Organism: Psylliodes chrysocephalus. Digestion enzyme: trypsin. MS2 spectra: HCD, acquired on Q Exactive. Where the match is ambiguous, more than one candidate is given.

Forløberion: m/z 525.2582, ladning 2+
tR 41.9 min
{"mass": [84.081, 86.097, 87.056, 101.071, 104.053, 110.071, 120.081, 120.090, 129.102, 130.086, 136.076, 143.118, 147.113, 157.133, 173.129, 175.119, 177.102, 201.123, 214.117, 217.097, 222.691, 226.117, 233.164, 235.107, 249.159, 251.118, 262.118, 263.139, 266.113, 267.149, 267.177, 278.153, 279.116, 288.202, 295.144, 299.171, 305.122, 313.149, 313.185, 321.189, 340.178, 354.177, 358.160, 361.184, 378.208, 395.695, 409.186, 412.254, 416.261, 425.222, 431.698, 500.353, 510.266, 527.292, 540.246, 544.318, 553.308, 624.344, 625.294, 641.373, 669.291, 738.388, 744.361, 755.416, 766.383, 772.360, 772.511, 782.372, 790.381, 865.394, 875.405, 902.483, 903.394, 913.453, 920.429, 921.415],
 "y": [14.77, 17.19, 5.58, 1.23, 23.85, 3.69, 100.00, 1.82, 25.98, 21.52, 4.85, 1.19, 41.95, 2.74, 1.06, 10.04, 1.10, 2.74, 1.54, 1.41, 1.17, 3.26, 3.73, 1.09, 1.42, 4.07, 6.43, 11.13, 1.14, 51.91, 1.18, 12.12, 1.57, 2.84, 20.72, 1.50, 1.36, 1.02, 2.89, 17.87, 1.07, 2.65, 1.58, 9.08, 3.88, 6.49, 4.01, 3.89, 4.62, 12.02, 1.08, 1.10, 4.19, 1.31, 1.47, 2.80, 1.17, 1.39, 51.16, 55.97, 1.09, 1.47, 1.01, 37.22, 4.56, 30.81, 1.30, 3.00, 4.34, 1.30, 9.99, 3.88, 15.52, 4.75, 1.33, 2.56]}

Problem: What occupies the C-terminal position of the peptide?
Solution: It is lysine (K).

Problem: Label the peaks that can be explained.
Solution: 120.081 imm F, 625.294 b5, 147.113 y1, 772.360 b6, 129.102 y1-H2O, 104.053 imm M, 130.086 y1-NH3, 86.097 imm L/I, 903.394 b7, 84.081 imm K-NH3, 278.153 y2, 425.222 y3, 875.405 a7, 262.118 y4-NH3++, 510.266 b4, 251.118 internal FM-CO, 782.372 y6, 358.160 internal IED, 279.116 internal FM, 540.246 y4, 101.071 imm Q, 669.291 y5, 313.149 b5++, 744.361 a6

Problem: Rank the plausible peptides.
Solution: [Gln->pyro-Glu]-QRIEDFMK
Estimated probability: 0.99
Likely also present: FFNPQQLR [z=2] - 175.119 y1, 288.202 y2, 295.144 b2, 409.186 b3, 416.261 y3, 544.318 y4, 641.373 y5, 755.416 y6, 902.483 y7